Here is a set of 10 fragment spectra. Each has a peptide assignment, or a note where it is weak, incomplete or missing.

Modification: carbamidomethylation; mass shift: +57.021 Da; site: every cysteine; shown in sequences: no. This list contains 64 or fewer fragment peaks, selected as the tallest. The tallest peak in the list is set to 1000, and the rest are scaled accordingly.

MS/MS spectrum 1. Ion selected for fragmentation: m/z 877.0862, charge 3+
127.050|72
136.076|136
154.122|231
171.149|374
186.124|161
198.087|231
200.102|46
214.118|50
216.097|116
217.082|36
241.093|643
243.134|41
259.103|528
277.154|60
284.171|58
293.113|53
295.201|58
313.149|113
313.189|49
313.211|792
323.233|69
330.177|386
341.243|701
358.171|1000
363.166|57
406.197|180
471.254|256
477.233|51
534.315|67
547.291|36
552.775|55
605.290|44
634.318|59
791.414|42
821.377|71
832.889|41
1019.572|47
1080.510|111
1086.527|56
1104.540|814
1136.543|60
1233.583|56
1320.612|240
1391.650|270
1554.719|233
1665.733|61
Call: [Carbamyl]-TNVLYELAQYASEPSEQEHLHK - good, 90%
Modifications: carbamylation on the N-terminus | Calculated monoisotopic mass: 2628.2456 Da | Protein match: NADPH--cytochrome P450 reductase (Por, P37040) | Position in protein: 383-404 | Stretches of unproven order: T1-N2, E6-Q9, P14-E16, Q17-E18, H19-L20, H21-K22
Identified fragments: Imm-Y 136.076, int NV-CO 186.124, int AQ 200.102, int NV 214.118, int SE 217.082, b2-H2O 241.093, int EL 243.134, b2 259.103, int LY 277.154, y2 284.171, int YE 293.113, int LAQ 313.189, a3 330.177, b3 358.171, int AQY 363.166, int LYE 406.197, b4 471.254, int YELA 477.233, y4 534.315, y9²⁺ 552.775, b5 634.318, y6 791.414, y14-H2O²⁺ 832.889, y9-H2O 1086.527, y9 1104.540, y19²⁺ 1136.543, y10 1233.583, y11 1320.612, y12 1391.650, y13 1554.719, y14-NH3 1665.733

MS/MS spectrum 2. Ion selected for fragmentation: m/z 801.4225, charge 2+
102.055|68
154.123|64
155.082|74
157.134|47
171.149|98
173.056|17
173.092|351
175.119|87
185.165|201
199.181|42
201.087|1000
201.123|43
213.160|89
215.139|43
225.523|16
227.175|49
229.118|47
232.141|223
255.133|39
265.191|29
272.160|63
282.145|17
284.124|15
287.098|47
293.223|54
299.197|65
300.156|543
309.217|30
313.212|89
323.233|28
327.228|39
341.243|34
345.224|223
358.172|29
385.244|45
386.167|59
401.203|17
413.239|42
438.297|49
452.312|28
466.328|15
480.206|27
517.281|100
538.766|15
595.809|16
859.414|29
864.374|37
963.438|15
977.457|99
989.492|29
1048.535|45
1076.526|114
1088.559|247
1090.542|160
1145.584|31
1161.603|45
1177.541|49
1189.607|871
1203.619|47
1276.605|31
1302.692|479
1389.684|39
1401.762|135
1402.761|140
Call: no reliable match

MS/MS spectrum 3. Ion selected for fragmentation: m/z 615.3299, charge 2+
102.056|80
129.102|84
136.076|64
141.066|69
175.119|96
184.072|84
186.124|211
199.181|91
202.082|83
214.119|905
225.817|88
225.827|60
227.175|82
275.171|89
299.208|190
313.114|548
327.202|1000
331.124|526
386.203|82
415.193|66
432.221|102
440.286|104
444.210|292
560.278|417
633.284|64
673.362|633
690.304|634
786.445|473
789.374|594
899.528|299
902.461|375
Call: [Carbamyl]-GTELLLQQER - good, 85%; alternatively none of these - speculative, 15%
Modifications: carbamylation on the N-terminus | Calculated monoisotopic mass: 1228.6412 Da | Protein match: Leucyl-cystinyl aminopeptidase (Lnpep, Q8C129) | Position in protein: 625-634 | Stretches of unproven order: G1-T2, Q8-E9
Identified fragments: Imm-E 102.056, y1 175.119, b2-H2O 184.072, int LL-CO 199.181, b2 202.082, int LL 227.175, b3-H2O 313.114, b3 331.124, y3-NH3 415.193, y3 432.221, b4 444.210, y4 560.278, y5 673.362, y6 786.445, y7 899.528

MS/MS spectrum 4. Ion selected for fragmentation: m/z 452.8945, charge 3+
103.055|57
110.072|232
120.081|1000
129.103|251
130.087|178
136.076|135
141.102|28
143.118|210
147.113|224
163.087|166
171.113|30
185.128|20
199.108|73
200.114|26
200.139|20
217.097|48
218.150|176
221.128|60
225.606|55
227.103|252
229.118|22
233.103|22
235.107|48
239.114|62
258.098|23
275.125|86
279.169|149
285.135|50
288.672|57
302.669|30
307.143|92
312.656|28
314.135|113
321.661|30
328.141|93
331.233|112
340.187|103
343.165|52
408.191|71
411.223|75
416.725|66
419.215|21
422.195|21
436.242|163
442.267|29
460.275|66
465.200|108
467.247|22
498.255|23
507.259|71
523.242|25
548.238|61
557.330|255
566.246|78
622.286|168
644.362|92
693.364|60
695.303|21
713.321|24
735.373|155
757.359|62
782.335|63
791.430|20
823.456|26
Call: [Carbamyl]-FHHTFSPEIAK - good, 85%; alternatively none of these - speculative, 15%
Modifications: carbamylation on the N-terminus | Calculated monoisotopic mass: 1355.6622 Da | Protein match: Protein disulfide-isomerase A4 (Pdia4, P08003) | Position in protein: 329-339 | Stretches of unproven order: F1-H2
Identified fragments: Imm-H 110.072, Imm-F 120.081, y1-H2O 129.103, y1-NH3 130.087, y1 147.113, a1 163.087, int IA 185.128, int PE-CO 199.108, y2-H2O 200.139, int FS-H2O 217.097, y2 218.150, int PE 227.103, b3²⁺ 233.103, int FS 235.107, int HT 239.114, int HH 275.125, y5²⁺ 279.169, int SPE 314.135, b2 328.141, y3 331.233, int PEI 340.187, int PEIA 411.223, y4-H2O 442.267, y4 460.275, b3 465.200, int HHTF 523.242, b4-H2O 548.238, y5 557.330, b4 566.246, y6 644.362, b5-H2O 695.303, b5 713.321, b6-H2O 782.335, y7 791.430

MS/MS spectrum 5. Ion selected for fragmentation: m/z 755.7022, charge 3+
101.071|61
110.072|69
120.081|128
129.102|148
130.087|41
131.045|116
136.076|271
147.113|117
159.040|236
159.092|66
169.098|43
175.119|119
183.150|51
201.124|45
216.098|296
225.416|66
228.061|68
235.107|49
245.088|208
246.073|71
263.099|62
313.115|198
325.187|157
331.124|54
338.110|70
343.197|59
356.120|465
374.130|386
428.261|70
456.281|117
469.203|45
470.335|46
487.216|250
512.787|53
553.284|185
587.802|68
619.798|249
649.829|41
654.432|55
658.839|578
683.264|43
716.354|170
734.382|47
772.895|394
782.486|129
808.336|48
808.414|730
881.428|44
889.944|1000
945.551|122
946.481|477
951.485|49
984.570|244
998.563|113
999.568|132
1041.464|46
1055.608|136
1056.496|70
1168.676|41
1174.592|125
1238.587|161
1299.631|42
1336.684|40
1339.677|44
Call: [Carbamyl]-DSQLYALDYETLTRPHSGR - good, 85%; alternatively none of these - speculative, 15%
Modifications: carbamylation on the N-terminus | Calculated monoisotopic mass: 2264.0822 Da | Protein match: Small ribosomal subunit protein mS34 (Mrps34, Q9JIK9) | Position in protein: 30-48 | Stretches of unproven order: Y9-E10, T11-R14, P15-G18
Identified fragments: Imm-Q 101.071, Imm-H 110.072, a1 131.045, Imm-Y 136.076, b1 159.040, y1 175.119, int SQ 216.098, b2-H2O 228.061, int YA 235.107, b2 246.073, b3-H2O 356.120, b3 374.130, b4-H2O 469.203, b4 487.216, y9²⁺ 512.787, y5 553.284, y11-H2O²⁺ 649.829, y11²⁺ 658.839, y12²⁺ 716.354, y13²⁺ 772.895, y14²⁺ 808.414, y15-NH3²⁺ 881.428, y15²⁺ 889.944, y16²⁺ 946.481

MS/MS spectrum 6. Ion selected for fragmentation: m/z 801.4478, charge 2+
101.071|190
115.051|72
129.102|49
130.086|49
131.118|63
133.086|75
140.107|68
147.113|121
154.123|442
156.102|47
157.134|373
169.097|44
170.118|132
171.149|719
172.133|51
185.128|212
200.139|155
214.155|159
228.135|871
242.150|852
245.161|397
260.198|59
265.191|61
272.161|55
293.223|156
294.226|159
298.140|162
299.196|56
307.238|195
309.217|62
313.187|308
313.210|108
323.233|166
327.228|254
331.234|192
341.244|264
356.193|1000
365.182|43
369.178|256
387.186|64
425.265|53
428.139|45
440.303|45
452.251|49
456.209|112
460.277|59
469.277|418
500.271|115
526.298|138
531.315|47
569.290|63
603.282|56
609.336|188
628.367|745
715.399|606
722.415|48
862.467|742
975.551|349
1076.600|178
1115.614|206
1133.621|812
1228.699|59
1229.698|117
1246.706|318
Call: [Carbamyl]-ALQLGTLFSPAEALK - good, 85%; alternatively none of these - speculative, 15%
Modifications: carbamylation on the N-terminus | Calculated monoisotopic mass: 1600.8825 Da | Protein match: Enoyl-CoA delta isomerase 1, mitochondrial (Eci1, P42125) | Position in protein: 192-206 | Stretches of unproven order: none
Identified fragments: Imm-Q 101.071, b1 115.051, y1-H2O 129.102, y1-NH3 130.086, y1 147.113, int AL-CO 157.134, int PA 169.097, int AL 185.128, a2 200.139, int LQ-CO 214.155, b2 228.135, int LQ 242.150, y2 260.198, int LGT 272.161, int PAE 298.140, y3 331.234, b3 356.193, int PAEA 369.178, b4-NH3 452.251, y4 460.277, b4 469.277, b5 526.298, y5 531.315, b6-H2O 609.336, y6 628.367, y7 715.399, b7-H2O 722.415, y8 862.467, y9 975.551, y10 1076.600, y11-H2O 1115.614, y11 1133.621, y12-H2O 1228.699, y12 1246.706

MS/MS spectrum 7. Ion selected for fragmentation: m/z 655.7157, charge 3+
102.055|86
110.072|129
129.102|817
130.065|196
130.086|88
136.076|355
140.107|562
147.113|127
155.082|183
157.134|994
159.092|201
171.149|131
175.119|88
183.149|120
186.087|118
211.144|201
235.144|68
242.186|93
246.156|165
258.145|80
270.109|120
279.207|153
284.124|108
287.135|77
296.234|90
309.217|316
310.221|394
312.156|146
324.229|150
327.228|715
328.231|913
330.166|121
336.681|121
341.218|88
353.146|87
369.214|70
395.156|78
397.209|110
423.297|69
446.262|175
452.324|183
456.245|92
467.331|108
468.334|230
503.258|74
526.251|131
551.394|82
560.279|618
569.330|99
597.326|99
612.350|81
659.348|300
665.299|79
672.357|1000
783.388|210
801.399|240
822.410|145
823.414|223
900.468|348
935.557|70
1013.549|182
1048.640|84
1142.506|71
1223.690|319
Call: [Carbamyl]-KDTIIKPLLVEPEGLEK - fair, 75%; alternatively none of these - speculative, 25%
Identified fragments: Imm-E 102.055, y1-H2O 129.102, y1-NH3 130.086, y1 147.113, y2-H2O 258.145, b2-NH3 270.109, int PEG 284.124, b2 287.135, int DTI-H2O 312.156, int PLL 324.229, int DTI 330.166, y6²⁺ 336.681, int PEGL 397.209, int PLLV 423.297, y4 446.262, int IIKP 452.324, int PEGLE 526.251, b5-NH3 597.326, y11²⁺ 612.350, y6 672.357, y7-H2O 783.388, y7 801.399, y8 900.468, b8-NH3 935.557, y9 1013.549, b9-NH3 1048.640, y11 1223.690

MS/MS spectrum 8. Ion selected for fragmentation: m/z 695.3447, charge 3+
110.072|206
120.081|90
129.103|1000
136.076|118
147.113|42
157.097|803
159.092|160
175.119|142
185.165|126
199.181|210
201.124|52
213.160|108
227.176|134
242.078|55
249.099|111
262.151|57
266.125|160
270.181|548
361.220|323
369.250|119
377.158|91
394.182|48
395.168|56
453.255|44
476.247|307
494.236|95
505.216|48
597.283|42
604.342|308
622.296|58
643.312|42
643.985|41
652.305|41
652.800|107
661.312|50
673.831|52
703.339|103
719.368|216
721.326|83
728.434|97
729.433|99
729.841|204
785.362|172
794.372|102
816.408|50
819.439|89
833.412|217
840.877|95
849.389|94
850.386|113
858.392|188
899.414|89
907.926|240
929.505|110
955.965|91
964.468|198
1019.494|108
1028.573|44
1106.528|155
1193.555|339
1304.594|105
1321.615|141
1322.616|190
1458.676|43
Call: [Carbamyl]-ILVEQHQSSWNDKDVSR - good, 90%
Modifications: carbamylation on the N-terminus | Calculated monoisotopic mass: 2083.0083 Da | Protein match: Peroxisomal biogenesis factor 3 (Pex3, Q9QXY9) | Position in protein: 214-230 | Stretches of unproven order: E4-Q5
Identified fragments: Imm-H 110.072, a1 129.103, b1 157.097, Imm-W 159.092, y1 175.119, int LV-CO 185.165, int LV 213.160, y2 262.151, int QH 266.125, b2 270.181, y3 361.220, b3 369.250, int EQH-H2O 377.158, int QHQ 394.182, int EQH 395.168, y4 476.247, int VEQH 494.236, y10²⁺ 597.283, y5 604.342, y16³⁺ 643.312, y11-H2O²⁺ 652.305, y11-NH3²⁺ 652.800, y11²⁺ 661.312, y6 719.368, y12-NH3²⁺ 721.326, y12²⁺ 729.841, y13-NH3²⁺ 785.362, y7 833.412, y14-H2O²⁺ 849.389, y14²⁺ 858.392, y15-NH3²⁺ 899.414, y15²⁺ 907.926, y16²⁺ 964.468, y8 1019.494, y9 1106.528, y10 1193.555, y11-NH3 1304.594, y11 1321.615, y11 13C 1322.616, y12 1458.676

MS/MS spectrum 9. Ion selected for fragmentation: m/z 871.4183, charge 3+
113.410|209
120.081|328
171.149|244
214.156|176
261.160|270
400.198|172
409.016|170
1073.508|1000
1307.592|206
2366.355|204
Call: FLVENM[Oxidation]LANQQSFPSEEIDLDR picked at isotope +1 - tentative, 60%; alternatively none of these - tentative, 40%
Identified fragments: Imm-F 120.081, b2 261.160, y9 1073.508, y11 1307.592

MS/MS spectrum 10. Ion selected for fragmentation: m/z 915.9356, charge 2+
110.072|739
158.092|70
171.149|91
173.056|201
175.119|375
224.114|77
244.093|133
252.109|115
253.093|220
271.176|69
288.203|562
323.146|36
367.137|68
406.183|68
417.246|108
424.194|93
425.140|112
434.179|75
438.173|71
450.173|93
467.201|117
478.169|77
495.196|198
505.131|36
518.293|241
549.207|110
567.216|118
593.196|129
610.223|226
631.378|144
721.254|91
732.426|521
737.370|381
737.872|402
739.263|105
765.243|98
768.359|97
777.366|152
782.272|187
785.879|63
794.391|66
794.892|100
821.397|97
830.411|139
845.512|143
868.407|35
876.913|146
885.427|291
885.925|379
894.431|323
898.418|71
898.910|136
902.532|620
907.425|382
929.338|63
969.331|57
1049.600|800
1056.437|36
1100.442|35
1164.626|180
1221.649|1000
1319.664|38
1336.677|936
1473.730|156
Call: [Carbamyl]-EANHDGDFGITLTELR - good, 90%
Modifications: carbamylation on the N-terminus | Calculated monoisotopic mass: 1829.8544 Da | Protein match: Plasma membrane calcium-transporting ATPase 1 (Atp2b1, G5E829) | Position in protein: 20-35 | Stretches of unproven order: none
Identified fragments: Imm-H 110.072, y1-NH3 158.092, b1 173.056, y1 175.119, int NH-CO 224.114, b2 244.093, int NH 252.109, int HD 253.093, y2-NH3 271.176, y2 288.203, int ANH 323.146, int NHD 367.137, y3 417.246, int HDGD 425.140, int ANHD 438.173, a4 467.201, b4-NH3 478.169, b4 495.196, y4 518.293, b5-NH3 593.196, b5 610.223, y5 631.378, y6 732.426, y13²⁺ 737.370, y13²⁺ 13C 737.872, b7-NH3 765.243, b7 782.272, y14-NH3²⁺ 785.879, y14²⁺ 794.391, y14²⁺ 13C 794.892, y15-NH3²⁺ 821.397, y7 845.512, y8 902.532, precursor-NH3²⁺ 907.425, b8 929.338, b9-NH3 969.331, y9 1049.600, y10 1164.626, y11 1221.649, y12 1336.677, y13 1473.730

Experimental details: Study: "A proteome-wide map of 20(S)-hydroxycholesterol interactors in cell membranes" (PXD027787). The sample derives from Mus musculus. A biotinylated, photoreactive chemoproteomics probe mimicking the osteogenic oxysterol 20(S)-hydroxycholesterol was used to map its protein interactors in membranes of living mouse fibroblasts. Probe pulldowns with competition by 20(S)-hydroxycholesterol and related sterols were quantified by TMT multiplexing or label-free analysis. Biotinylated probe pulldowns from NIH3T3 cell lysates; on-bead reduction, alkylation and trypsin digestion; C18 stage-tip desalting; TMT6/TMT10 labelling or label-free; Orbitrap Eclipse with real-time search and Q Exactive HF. The enzyme used for digestion was trypsin. Fragmented by HCD.